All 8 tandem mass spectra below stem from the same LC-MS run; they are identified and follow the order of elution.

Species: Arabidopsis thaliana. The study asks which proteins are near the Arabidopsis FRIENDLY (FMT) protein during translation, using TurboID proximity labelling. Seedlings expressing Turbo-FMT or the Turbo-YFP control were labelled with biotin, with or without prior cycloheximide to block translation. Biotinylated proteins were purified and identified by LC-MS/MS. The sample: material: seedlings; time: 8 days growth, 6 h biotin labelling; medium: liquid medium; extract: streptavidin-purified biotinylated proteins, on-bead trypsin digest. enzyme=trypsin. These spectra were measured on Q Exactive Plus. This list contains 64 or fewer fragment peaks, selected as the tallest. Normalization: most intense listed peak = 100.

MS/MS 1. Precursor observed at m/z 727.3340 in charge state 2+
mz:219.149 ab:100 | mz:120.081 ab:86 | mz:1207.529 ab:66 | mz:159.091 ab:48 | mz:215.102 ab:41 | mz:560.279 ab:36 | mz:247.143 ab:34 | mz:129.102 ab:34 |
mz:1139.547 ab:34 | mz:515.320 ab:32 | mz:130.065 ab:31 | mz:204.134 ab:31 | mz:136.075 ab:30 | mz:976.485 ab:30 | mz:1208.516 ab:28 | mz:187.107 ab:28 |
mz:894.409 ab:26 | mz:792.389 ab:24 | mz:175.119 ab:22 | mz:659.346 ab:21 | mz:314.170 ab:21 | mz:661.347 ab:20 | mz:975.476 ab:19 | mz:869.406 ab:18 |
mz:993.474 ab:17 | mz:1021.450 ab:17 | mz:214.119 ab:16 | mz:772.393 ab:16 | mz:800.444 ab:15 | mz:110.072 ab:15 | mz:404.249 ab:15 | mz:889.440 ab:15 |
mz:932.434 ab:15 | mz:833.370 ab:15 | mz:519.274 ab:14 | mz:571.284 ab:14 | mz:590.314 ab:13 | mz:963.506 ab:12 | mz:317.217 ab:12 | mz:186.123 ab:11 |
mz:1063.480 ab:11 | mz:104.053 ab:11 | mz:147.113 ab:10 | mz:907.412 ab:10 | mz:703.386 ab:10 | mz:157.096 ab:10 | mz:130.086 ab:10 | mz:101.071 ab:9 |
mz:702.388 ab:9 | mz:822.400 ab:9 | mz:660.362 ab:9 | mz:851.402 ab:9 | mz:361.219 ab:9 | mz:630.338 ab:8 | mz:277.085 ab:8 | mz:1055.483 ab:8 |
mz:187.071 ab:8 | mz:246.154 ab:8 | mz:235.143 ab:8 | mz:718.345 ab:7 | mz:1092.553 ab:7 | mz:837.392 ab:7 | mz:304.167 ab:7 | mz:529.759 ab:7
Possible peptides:
1. FVGENDMAADSIGK (0.99)
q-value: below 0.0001
Ions assigned: y1 147.113, y2 204.134, y3 317.217, y4 404.249, y5 519.274, y6 590.314, y7 661.347, y8 792.389, y9 907.412, y10 1021.450, y12 1207.529, b2 247.143, b3 304.167, y1-H2O 129.102, y1-NH3 130.086, y2-H2O 186.123, y2-NH3 187.107, a2 219.149, immonium M 104.053, immonium F 120.081

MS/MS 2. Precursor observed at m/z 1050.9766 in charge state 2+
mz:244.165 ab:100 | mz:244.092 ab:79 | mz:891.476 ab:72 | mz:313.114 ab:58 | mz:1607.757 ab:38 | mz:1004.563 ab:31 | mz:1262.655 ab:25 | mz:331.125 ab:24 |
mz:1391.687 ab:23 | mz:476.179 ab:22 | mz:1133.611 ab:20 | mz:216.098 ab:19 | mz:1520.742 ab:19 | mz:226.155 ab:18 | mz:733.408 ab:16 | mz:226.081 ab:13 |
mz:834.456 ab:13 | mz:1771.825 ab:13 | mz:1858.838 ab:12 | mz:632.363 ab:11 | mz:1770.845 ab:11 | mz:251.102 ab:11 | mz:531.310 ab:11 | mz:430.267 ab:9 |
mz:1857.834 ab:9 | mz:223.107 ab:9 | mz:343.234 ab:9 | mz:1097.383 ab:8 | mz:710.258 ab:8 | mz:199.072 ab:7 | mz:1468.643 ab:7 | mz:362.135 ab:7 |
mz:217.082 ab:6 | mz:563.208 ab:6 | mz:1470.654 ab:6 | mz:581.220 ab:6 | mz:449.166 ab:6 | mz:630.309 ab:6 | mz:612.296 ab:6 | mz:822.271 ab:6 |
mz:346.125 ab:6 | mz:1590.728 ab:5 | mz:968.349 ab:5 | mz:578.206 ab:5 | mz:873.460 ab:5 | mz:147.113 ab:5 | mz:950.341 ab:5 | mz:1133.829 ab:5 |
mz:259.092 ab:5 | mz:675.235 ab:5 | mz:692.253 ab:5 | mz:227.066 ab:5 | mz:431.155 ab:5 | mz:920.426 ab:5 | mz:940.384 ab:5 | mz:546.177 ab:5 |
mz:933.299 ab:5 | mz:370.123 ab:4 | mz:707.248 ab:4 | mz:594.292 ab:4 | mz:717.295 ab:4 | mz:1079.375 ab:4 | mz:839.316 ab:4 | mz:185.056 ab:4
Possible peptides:
1. NESYSEEEELGTTTTSVPK (0.99)
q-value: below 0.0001
Ions assigned: y1 147.113, y2 244.165, y3 343.234, y4 430.267, y5 531.310, y6 632.363, y7 733.408, y8 834.456, y9 891.476, y10 1004.563, y11 1133.611, y12 1262.655, y13 1391.687, y14 1520.742, y15 1607.757, y16 1770.845, y17 1857.834, b2 244.092, b3 331.125, b5 581.220, b6 710.258, b7 839.316, b8 968.349, b9 1097.383, y2-H2O 226.155, y9-H2O 873.460, y15-NH3 1590.728, y17-H2O²⁺ 920.426, b2-H2O 226.081, b2-NH3 227.066, b3-H2O 313.114, b4-H2O 476.179, b5-H2O 563.208, b6-H2O 692.253, b7-NH3 822.271, b8-H2O 950.341, b9-H2O 1079.375, a2 216.098, int ES-H2O 199.072, int ES 217.082, int SY-CO 223.107, int SY 251.102, int EE 259.092, int SEE 346.125, y17 iso1 1858.838

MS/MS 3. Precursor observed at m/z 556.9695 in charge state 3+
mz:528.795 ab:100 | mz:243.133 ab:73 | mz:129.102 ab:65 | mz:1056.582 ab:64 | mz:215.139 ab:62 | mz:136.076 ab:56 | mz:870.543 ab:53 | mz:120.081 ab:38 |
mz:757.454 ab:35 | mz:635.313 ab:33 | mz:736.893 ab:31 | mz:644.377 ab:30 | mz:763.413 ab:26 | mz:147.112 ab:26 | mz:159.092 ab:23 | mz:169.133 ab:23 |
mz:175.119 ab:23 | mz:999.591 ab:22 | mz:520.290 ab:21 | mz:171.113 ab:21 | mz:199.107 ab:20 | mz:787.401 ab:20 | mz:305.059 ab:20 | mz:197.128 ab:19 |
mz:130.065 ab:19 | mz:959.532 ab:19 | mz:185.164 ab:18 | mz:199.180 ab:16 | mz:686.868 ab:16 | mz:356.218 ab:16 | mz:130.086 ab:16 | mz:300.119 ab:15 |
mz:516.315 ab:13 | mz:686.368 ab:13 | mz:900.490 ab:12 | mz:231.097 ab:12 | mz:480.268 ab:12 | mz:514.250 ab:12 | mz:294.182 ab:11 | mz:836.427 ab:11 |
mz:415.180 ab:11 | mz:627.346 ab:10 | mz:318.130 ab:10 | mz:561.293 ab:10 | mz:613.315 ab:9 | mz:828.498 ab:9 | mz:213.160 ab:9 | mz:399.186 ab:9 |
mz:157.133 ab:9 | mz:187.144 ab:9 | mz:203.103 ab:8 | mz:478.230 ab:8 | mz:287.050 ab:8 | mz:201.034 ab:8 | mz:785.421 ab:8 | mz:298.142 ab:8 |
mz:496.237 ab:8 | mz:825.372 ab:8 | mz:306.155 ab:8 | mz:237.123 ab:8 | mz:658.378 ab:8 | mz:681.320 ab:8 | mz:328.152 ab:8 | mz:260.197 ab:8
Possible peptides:
1. VPTESVPPVKDFTPR (0.99)
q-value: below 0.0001
Ions assigned: y1 175.119, y4 520.290, y5 635.313, y6 763.413, y8 959.532, y8²⁺ 480.268, y9 1056.582, y9²⁺ 528.795, y12²⁺ 686.368, y13²⁺ 736.893, y14²⁺ 785.421, b2 197.128, b5 514.250, b6 613.315, b5-H2O 496.237, a2 169.133, int VPP 294.182, int TES-H2O 300.119, int TES 318.130, int PTE 328.152, int PTES 415.180, immonium F 120.081, y12²⁺ iso1 686.868

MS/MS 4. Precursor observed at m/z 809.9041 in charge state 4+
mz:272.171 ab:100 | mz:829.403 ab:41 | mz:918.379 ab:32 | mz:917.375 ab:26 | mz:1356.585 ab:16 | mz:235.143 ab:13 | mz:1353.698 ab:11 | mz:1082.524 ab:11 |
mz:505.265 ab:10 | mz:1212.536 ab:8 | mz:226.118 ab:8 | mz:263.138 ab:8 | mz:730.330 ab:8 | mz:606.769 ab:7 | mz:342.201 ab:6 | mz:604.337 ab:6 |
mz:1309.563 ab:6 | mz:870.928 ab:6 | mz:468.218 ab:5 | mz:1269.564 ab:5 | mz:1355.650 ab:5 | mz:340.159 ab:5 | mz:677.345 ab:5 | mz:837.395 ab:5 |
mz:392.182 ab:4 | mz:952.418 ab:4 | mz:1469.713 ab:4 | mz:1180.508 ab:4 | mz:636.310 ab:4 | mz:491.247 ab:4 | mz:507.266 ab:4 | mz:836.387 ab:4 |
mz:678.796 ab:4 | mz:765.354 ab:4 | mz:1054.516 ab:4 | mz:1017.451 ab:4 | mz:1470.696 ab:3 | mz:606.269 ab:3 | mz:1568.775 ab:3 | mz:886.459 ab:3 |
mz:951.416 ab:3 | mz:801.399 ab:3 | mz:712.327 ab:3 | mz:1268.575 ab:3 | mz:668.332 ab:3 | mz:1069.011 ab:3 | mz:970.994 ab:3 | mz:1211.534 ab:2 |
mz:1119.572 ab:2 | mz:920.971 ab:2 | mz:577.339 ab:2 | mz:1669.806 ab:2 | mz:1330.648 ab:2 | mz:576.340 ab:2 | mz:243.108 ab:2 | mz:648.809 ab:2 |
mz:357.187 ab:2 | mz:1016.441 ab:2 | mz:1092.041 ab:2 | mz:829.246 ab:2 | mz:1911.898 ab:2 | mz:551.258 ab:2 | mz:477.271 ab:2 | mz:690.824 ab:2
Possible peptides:
1. KPSESNSVPQNQTVSNSVPHNQTYILDPR (0.90)
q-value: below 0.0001
Ions assigned: y2 272.171, y9 1119.572, y11 1353.698, y11²⁺ 677.345, y15²⁺ 870.928, y17²⁺ 970.994, y19²⁺ 1092.041, b7 730.330, b8 829.403, b10 1054.516, b12²⁺ 648.809, y11-H2O²⁺ 668.332, b7-H2O 712.327, b13-NH3²⁺ 690.824, int PQ 226.118, int QN 243.108, int PQN 340.159, int ILD 342.201, int PQNQ 468.218, int YILD 505.265
Probable second peptide in the scan: YVSGPYDAEEGFQR [z=2] - b2 263.138, y4 507.266, y5 636.310, y6 765.354, y7 836.387, y8 951.416, y10 1211.534

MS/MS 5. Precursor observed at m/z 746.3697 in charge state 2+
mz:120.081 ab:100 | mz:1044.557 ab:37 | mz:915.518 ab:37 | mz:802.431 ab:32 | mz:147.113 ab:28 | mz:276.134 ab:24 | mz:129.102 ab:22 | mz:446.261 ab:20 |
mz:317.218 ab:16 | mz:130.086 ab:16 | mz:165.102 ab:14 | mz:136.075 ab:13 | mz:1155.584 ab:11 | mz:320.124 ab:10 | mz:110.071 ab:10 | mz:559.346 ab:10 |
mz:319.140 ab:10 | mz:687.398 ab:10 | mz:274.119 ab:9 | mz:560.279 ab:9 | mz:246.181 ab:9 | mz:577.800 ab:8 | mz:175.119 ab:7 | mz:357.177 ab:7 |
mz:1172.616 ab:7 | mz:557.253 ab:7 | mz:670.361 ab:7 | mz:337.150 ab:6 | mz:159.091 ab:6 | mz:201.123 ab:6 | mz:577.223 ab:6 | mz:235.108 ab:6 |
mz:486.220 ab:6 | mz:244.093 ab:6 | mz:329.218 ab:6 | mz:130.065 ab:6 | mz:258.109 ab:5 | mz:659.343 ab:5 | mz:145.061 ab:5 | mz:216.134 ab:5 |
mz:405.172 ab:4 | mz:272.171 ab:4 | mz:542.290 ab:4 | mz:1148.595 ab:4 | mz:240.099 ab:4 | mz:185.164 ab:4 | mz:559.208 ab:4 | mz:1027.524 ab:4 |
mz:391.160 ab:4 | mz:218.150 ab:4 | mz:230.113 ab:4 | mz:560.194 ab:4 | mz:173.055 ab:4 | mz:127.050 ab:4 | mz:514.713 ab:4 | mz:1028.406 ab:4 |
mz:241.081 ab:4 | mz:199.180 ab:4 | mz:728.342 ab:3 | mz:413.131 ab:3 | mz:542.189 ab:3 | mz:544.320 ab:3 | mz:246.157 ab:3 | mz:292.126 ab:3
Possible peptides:
1. GDFQELDQIEAVK (0.99)
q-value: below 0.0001
Ions assigned: y1 147.113, y2 246.181, y3 317.218, y4 446.261, y5 559.346, y6 687.398, y7 802.431, y8 915.518, y9 1044.557, y10 1172.616, b2 173.055, b3 320.124, b5 577.223, y1-H2O 129.102, y1-NH3 130.086, y9-NH3 1027.524, y10-NH3 1155.584, y10-H2O²⁺ 577.800, b5-NH3 560.194, a2 145.061, a3 292.126, int QE-CO 230.113, int QE-H2O 240.099, int DQ 244.093, int QE 258.109, int FQ 276.134, int LDQ 357.177, int DFQ 391.160, int QELD 486.220, immonium F 120.081

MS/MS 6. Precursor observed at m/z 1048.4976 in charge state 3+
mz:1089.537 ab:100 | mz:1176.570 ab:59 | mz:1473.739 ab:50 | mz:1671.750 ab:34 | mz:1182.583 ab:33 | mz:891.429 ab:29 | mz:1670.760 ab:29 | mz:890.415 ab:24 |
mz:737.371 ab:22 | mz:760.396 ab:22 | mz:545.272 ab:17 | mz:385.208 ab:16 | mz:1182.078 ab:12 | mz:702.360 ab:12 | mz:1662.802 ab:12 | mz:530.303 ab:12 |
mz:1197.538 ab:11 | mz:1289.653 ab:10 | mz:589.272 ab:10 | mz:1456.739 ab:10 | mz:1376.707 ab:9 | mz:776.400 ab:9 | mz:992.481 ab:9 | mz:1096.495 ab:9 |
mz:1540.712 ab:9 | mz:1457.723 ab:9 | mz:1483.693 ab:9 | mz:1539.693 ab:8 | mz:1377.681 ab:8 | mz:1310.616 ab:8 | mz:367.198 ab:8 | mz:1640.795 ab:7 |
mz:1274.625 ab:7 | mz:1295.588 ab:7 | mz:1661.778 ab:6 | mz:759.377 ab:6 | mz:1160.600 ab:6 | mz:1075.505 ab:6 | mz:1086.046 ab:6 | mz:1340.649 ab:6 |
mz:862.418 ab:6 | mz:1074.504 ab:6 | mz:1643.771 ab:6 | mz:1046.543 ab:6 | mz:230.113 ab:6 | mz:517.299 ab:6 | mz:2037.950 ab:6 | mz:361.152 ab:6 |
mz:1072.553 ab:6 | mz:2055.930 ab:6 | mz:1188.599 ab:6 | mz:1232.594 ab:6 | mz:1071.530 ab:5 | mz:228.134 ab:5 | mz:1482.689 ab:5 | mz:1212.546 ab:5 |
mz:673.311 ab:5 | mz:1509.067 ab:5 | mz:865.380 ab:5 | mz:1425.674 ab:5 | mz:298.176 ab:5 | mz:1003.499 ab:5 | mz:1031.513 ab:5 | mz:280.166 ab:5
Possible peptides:
1. GFSSSSDLPPHQEIGMPSLSPTMTEGNIAR (0.90)
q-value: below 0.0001
Ions assigned: y5 530.303, y7 760.396, y8 891.429, y9 992.481, y10 1089.537, y10²⁺ 545.272, y11 1176.570, y12 1289.653, y14 1473.739, y14²⁺ 737.371, y22²⁺ 1182.078, b14 1482.689, b15 1539.693, b16 1670.760, y10-H2O 1071.530, y16-H2O 1643.771, b4-H2O 361.152, int NI 228.134, int PSL-H2O 280.166, int PSL 298.176, int PSLS 385.208, int PPHQE 589.272, int PPHQEI 702.360, y22²⁺ iso1 1182.583, b14 iso1 1483.693, b16 iso1 1671.750

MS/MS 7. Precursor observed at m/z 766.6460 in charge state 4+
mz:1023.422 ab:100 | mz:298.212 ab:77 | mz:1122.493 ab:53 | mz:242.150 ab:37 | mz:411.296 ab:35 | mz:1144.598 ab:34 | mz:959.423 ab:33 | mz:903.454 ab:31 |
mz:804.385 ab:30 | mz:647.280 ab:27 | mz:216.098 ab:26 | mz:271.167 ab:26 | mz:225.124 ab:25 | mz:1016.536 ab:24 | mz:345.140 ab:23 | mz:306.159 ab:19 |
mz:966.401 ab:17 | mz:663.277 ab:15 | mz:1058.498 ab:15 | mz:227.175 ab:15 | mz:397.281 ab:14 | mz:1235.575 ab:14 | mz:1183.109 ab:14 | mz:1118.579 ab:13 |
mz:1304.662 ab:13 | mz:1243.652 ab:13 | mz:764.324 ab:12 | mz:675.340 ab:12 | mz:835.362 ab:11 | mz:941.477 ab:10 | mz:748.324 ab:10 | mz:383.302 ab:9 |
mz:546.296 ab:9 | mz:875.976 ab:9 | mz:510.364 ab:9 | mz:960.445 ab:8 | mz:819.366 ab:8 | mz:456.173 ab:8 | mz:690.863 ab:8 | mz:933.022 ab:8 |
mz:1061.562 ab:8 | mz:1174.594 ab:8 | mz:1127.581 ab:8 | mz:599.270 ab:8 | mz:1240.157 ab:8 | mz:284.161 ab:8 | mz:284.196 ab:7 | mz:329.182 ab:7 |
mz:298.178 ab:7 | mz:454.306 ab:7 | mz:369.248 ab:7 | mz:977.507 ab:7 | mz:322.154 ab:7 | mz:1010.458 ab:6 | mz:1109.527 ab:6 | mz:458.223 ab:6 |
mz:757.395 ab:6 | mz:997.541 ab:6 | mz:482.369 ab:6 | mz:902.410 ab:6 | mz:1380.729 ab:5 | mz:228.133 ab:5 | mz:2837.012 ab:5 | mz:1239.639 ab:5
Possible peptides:
1. IQSQEIENEELKLEHVQIVEENSGLR (0.99)
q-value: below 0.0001
Ions assigned: y5 546.296, y6 675.340, y7 804.385, y8 903.454, y9 1016.536, y10 1144.598, y11 1243.652, y12 1380.729, y12²⁺ 690.863, y15²⁺ 875.976, y18²⁺ 1061.562, y19²⁺ 1118.579, y20²⁺ 1183.109, y21²⁺ 1239.639, y24³⁺ 941.477, b2 242.150, b3 329.182, y10-NH3 1127.581, y20-NH3²⁺ 1174.594, b2-NH3 225.124, int SQE 345.140, int SQEI 458.223

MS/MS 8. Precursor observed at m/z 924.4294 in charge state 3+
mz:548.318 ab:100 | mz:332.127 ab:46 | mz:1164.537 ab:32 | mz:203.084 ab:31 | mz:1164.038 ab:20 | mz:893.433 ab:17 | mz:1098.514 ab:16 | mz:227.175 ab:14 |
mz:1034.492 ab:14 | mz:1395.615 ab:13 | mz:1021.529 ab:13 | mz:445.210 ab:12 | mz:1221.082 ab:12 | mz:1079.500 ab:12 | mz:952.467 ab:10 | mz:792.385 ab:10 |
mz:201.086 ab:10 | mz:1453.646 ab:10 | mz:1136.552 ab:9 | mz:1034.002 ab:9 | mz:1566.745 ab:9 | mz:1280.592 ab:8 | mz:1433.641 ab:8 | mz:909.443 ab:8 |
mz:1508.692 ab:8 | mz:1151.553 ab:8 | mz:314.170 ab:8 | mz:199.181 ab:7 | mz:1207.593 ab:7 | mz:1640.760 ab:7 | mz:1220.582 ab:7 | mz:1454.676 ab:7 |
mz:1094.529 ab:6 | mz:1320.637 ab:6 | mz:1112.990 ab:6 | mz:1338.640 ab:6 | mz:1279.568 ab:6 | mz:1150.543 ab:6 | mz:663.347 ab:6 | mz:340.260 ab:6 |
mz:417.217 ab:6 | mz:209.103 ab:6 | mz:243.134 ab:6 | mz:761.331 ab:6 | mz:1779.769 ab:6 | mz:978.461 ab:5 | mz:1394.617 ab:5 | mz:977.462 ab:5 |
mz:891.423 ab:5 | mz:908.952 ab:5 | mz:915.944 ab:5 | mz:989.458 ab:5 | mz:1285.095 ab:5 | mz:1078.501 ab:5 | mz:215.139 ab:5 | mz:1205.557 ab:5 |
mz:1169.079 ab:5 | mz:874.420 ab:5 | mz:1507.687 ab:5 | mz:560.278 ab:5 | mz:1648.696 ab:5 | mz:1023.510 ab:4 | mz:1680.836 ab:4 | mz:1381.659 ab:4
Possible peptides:
1. MAELMEYSHLLDMADKTEDPYLR (0.99)
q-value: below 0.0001
Ions assigned: y4 548.318, y5 663.347, y6 792.385, y7 893.433, y8 1021.529, y9 1136.552, y10 1207.593, y11 1338.640, y12 1453.646, y13 1566.745, y15²⁺ 908.952, y16²⁺ 952.467, y17²⁺ 1034.002, y18²⁺ 1098.514, y19²⁺ 1164.038, y20²⁺ 1220.582, y21²⁺ 1285.095, y22²⁺ 1320.637, b2 203.084, b3 332.127, b4 445.210, b12 1433.641, y9-NH3²⁺ 560.278, a4 417.217, int LL-CO 199.181, int AE 201.086, int EL-CO 215.139, int LL 227.175, int EL 243.134, int AEL 314.170, y19²⁺ iso1 1164.537, y20²⁺ iso1 1221.082